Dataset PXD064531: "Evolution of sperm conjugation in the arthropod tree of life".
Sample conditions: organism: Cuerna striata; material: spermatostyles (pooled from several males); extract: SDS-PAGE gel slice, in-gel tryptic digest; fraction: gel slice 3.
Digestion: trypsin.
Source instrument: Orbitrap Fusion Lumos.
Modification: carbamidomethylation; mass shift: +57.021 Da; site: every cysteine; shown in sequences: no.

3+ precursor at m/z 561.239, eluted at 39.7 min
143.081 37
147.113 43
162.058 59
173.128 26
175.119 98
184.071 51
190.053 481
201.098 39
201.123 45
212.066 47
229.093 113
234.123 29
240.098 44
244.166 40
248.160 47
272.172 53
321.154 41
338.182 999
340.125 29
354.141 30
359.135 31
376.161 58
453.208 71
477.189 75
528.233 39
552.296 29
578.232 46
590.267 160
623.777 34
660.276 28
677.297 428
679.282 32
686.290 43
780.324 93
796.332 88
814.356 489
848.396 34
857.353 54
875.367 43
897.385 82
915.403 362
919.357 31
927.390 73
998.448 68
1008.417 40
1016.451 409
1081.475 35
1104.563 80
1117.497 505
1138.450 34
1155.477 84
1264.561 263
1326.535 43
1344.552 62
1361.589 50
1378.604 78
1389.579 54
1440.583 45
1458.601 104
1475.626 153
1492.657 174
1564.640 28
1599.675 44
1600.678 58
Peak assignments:
y1 +R: 175.119
y2 +Y: 338.182
y3 +D: 453.208
y4 +H: 590.267
y5 +S: 677.297
y6 +H: 814.356
y7 +T: 915.403
y8 +T: 1016.451
y9 +T: 1117.497
y10 +F: 1264.561
y11 +N: 1378.604
y12 +N: 1492.657
b1 +(ac)-M(ox): 190.053
y2-NH3: 321.154
y5-NH3: 660.276
y7-H2O: 897.385
y8-H2O: 998.448
y10-H2O(2+): 623.777
y11-NH3: 1361.589
y12-NH3: 1475.626
b2-CH4SO: 240.098
b3-CH4SO: 354.141
a1: 162.058
int. NN-CO: 201.098
int. NN: 229.093
int. SHD: 340.125
int. NNF: 376.161
Match: (ac)-M(ox)NNFTTTHSHDYR (confident, 99%)
Chemical formula: C70H100N22O25S; Cleavages seen: 12 of 12; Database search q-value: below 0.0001; Source protein: Uncharacterized protein (g.23122, A0A1B6FGV6); Protein positions: 1-13; Precursor neutral mass: 1680.695 Da